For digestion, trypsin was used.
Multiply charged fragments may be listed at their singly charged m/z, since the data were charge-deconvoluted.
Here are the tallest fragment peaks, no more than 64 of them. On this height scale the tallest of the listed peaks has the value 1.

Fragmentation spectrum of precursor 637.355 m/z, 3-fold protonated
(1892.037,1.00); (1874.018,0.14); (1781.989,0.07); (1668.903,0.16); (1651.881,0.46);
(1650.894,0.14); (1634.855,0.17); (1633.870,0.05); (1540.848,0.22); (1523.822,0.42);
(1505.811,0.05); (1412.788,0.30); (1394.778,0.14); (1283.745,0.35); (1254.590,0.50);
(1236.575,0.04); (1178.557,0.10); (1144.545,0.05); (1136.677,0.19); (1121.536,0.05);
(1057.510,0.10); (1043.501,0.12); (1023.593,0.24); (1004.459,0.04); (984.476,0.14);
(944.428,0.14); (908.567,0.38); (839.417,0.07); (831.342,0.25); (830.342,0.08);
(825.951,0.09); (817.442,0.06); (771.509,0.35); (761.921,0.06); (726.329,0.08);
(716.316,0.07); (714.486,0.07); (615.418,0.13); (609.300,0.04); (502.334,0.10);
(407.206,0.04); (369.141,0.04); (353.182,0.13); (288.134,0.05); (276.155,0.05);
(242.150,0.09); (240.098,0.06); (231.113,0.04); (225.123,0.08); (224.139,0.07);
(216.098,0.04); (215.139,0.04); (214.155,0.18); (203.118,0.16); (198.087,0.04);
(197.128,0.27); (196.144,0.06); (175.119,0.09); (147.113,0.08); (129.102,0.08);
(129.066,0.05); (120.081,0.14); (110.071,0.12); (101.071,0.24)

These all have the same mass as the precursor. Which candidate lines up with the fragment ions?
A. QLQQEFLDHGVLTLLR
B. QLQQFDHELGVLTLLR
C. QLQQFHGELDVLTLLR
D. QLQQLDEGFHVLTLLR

Select A (QLQQEFLDHGVLTLLR).

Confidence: almost certain, 99%
Fragment annotation: 101.071: a1, 110.071: immonium H, 120.081: immonium F, 175.119: y1, 197.128: internal LT-H2O, 214.155: a2, 215.139: internal LT, 224.139: b2-H2O, 225.123: b2-NH3, 242.150: b2, 353.182: b3-NH3, 502.334: y4, 609.300: b5-H2O, 615.418: y5, 714.486: y6, 761.921: y13-H2O²⁺, 771.509: y7, 825.951: y14-H2O²⁺, 908.567: y8, 984.476: b8-H2O, 1023.593: y9, 1121.536: b9-H2O, 1136.677: y10, 1178.557: b10-H2O, 1283.745: y11, 1394.778: y12-H2O, 1412.788: y12, 1523.822: y13-NH3, 1540.848: y13, 1650.894: y14-H2O, 1651.881: y14-NH3, 1668.903: y14, 1781.989: y15